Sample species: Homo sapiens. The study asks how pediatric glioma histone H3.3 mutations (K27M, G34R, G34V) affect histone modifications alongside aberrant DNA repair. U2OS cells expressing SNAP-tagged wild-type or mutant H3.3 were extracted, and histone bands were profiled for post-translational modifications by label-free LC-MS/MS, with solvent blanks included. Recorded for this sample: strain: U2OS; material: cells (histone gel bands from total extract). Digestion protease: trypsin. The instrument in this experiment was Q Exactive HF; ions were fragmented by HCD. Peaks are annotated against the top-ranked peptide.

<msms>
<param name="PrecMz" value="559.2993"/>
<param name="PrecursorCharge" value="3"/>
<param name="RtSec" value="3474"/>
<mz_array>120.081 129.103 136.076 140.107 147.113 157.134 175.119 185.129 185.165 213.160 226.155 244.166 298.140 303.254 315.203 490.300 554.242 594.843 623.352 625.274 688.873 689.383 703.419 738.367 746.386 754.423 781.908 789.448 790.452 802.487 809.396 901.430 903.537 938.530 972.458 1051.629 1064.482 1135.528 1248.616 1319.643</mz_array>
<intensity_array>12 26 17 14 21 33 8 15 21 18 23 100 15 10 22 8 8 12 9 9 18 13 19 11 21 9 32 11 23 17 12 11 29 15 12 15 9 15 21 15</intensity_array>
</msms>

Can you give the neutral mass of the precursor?
Mass (neutral) 1674.876 Da, computed as (m/z − 1.00728) × 3.

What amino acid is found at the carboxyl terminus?
It is lysine (K).

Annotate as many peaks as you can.
y1 +K 147.113
y2 +P 244.166
y3 +A 315.203
y6 +YYL 754.423
y7 +K[Propionyl] 938.530
y8 +L 1051.629
y9(2+) +H 594.843
y10(2+) +G 623.352
y11(2+) +M 688.873
y12(2+) +D 746.386
y13(2+) +A 781.908
b2 +IA 185.129
b6 625.274
b7 +L 738.367
b10 +K[Propionyl]YY 1248.616
y1-H2O 129.103
y2-H2O 226.155
a2 157.134
immonium Y 136.076

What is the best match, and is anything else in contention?
IADMGHLK[Propionyl]YYLAPK - 0.90